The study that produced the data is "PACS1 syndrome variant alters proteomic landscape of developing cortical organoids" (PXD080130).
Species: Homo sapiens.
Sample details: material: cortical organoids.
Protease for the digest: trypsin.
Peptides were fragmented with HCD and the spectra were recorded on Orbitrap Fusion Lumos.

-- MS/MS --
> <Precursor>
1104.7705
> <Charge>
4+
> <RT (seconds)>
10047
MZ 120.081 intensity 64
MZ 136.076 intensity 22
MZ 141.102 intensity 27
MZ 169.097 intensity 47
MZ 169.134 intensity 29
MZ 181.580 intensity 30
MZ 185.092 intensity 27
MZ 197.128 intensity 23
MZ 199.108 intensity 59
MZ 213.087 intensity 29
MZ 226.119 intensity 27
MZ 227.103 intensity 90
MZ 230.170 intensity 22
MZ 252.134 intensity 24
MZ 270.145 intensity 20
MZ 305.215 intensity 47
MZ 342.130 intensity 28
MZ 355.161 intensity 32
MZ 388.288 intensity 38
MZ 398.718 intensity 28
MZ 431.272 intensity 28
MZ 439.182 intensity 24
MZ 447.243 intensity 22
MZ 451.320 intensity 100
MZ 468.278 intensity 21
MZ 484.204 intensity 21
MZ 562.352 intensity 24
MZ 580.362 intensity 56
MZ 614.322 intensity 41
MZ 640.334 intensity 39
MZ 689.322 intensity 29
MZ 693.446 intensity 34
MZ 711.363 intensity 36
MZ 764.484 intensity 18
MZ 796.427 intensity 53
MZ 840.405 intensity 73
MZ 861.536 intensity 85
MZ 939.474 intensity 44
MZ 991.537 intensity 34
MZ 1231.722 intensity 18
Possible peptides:
1) [TMTpro]-GHDLS[Phospho]PLASDILTNTS[Phospho]GSM[Oxidation]DEGDDYLPATTPALEK[TMTpro] (0.20)
2) [TMTpro]-GHDLS[Phospho]PLASDILTNTSGS[Phospho]M[Oxidation]DEGDDYLPATTPALEK[TMTpro] (0.20)
3) [TMTpro]-GHDLS[Phospho]PLASDILT[Phospho]NTSGSM[Oxidation]DEGDDYLPATTPALEK[TMTpro] (0.15)
4) [TMTpro]-GHDLS[Phospho]PLASDILTNTSGSM[Oxidation]DEGDDY[Phospho]LPATTPALEK[TMTpro] (0.15)
Positional isomers that this scan does not fully resolve.
Observed mass: 4415.053 Da
Identified fragments, taking the likeliest candidate:
451.320,y1
861.536,y5
580.362,y2
796.427,b5-H3PO4
305.215,cleaved tag
614.322,b3
640.334,b10-H3PO4^2
693.446,y3
689.322,b10^2
398.718,b5-H3PO4^2
431.272,y5^2
252.134,internal PAT-H2O
562.352,y2-H2O
447.243,b6-H3PO4^2
136.076,imm Y
270.145,internal PAT
764.484,y4
1231.722,y9